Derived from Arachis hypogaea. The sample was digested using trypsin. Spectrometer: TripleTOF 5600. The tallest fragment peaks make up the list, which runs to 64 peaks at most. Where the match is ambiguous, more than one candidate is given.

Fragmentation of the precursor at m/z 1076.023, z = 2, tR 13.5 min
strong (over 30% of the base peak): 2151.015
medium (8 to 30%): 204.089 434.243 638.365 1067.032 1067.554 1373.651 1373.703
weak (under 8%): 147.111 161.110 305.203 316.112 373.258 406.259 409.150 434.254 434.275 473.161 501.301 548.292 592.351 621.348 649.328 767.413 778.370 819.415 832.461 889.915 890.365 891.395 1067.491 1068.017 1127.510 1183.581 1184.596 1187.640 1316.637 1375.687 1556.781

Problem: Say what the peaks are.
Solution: 373.258: y3 +VVR | 638.365: y5 +HQ | 767.413: y6 +E | 1187.640: y10 | 1316.637: y11 +E | 1373.703: y12 +G | 434.254: b1 +(+304.21)-E | 548.292: b2 +N | 1127.510: b7 | 889.915: b13++ | 406.259: a1 | 621.348: a3 | 1067.032: p-H2O++ | 316.112: internal EGE

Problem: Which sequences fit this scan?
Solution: (+304.21)-ENTEGEYSGLEHQVVR [almost certain]

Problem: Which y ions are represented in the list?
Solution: y3, y5, y6, y10, y11 and y12.

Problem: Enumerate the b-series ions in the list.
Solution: b1, b2, b7 and b13.

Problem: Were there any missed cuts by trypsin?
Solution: None present.

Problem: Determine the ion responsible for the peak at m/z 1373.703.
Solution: It is y12 at m/z 1373.703: the last 12 residues (GEYSGLEHQVVR), charge 1+.